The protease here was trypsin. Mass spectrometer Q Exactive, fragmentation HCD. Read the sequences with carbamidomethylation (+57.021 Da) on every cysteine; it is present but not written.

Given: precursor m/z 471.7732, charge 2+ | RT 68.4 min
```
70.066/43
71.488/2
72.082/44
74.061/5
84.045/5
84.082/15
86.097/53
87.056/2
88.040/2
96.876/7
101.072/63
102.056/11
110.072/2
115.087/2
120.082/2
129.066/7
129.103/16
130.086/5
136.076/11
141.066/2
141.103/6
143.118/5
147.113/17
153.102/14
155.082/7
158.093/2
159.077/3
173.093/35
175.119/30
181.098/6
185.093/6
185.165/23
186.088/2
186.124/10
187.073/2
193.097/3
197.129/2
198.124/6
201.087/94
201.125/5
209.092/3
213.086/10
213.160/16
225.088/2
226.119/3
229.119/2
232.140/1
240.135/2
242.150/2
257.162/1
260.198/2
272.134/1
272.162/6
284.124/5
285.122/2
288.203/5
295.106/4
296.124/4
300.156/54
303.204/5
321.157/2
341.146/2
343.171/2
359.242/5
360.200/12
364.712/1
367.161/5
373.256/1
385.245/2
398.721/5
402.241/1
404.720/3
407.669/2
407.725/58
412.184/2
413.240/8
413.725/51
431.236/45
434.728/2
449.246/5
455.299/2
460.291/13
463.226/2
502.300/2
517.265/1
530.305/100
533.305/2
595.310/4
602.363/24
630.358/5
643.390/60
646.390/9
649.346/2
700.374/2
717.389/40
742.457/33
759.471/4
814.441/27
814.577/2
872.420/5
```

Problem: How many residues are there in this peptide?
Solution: Residue count: 9.

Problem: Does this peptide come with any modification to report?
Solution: No, none.

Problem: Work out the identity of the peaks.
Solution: 175.12 y1 +R, 360.20 y3 +AN, 431.24 y4 +A, 530.31 y5 +V, 643.39 y6 +I, 742.46 y7 +V, 201.09 b2 +AE, 300.16 b3 +V, 413.24 b4 +I, 158.09 y1-NH3, 272.13 y2-NH3, 343.17 y3-NH3, 173.09 a2, 272.16 a3, 385.25 a4, 185.17 int(VI-CO), 186.09 int(AN), 201.13 int(EV-CO), 213.16 int(VI), 229.12 int(EV), 242.15 int(VAA), 72.08 imm. V, 84.05 imm. E-H2O, 86.10 imm. L/I, 87.06 imm. N, 102.06 imm. E

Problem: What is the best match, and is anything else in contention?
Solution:
- AEVIVAANR, probability 99%

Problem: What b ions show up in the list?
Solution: b2, b3 and b4.

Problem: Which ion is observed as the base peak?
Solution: m/z 530.305 is due to y5, that is, the last 5 residues (VAANR), charge 1+.

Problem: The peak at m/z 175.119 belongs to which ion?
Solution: m/z 175.119 = y1; the last residue (R), charge 1+.